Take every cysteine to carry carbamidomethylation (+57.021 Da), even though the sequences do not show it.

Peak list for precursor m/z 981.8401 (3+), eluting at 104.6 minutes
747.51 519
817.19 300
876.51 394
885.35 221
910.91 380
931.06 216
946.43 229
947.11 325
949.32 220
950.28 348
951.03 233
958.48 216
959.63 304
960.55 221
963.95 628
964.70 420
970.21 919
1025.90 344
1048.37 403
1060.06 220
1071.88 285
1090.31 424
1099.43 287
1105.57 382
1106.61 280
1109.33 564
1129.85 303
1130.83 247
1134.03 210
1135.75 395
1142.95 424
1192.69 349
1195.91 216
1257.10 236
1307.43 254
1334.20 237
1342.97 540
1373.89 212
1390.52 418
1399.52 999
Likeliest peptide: QIAQLLGADTHEIIFTSGATESNNTAIK (90%)
Chemical formula: C127H207N35O45 | Calculated monoisotopic mass: 2942.4985 Da | Share of listed intensity explained: 38% | Organism: Staphylococcus aureus | Observed mass: 2942.498 Da
Annotation:
747.51 519 <y7>
817.19 300 <n/a>
876.51 394 <y8>
885.35 221 <n/a>
910.91 380 <n/a>
931.06 216 <n/a>
946.43 229 <n/a>
947.11 325 <n/a>
949.32 220 <n/a>
950.28 348 <n/a>
951.03 233 <n/a>
958.48 216 <n/a>
959.63 304 <n/a>
960.55 221 <n/a>
963.95 628 <n/a>
964.70 420 <n/a>
970.21 919 <n/a>
1025.90 344 <n/a>
1048.37 403 <y10>
1060.06 220 <n/a>
1071.88 285 <n/a>
1090.31 424 <n/a>
1099.43 287 <b21²⁺>
1105.57 382 <y11>
1106.61 280 <y11 13C>
1109.33 564 <n/a>
1129.85 303 <n/a>
1130.83 247 <n/a>
1134.03 210 <n/a>
1135.75 395 <n/a>
1142.95 424 <b22²⁺>
1192.69 349 <y12>
1195.91 216 <y23²⁺>
1257.10 236 <b24²⁺>
1307.43 254 <b25²⁺ or y25-H2O²⁺>
1334.20 237 <n/a>
1342.97 540 <b26²⁺>
1373.89 212 <b13-NH3>
1390.52 418 <n/a>
1399.52 999 <b27²⁺>

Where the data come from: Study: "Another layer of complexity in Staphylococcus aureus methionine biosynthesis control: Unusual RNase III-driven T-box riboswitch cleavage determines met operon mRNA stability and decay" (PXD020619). Sample from Staphylococcus aureus subsp. aureus str. Newman. Conditions of this sample: strain: Newman; material: cells; medium: chemically defined medium without methionine; treatment: methionine addition after methionine deprivation; dose: 10 mM methionine; time: 240 min after methionine addition; method: Orbitrap Elite, label-free. The digestion used trypsin. Dissociation method: CID. The fragment scans are low resolution (about ±0.5 m/z).